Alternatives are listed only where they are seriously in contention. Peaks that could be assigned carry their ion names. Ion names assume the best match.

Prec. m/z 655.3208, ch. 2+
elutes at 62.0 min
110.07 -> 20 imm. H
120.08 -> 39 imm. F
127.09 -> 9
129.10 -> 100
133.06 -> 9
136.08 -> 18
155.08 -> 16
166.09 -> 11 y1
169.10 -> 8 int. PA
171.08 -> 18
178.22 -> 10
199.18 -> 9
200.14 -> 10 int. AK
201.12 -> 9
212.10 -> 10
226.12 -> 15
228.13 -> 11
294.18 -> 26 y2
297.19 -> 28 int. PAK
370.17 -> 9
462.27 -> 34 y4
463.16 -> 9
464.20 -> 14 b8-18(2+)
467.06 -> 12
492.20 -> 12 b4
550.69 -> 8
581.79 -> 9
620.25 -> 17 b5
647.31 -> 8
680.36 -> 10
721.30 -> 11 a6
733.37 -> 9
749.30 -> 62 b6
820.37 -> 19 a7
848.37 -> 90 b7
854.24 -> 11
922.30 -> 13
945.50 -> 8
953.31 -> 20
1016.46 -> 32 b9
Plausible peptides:
1) [Gln->pyro-Glu]-QWGHQEVPAKF, probability 99%
Theoretical neutral mass: 1308.6251 Da
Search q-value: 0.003

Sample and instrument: Taxon: Homo sapiens. Recorded for this sample: extract: HLA-I bound peptides (immunoprecipitation). Prep note: protease digestion skipped. Instrument: Orbitrap Fusion Lumos; fragmentation: HCD.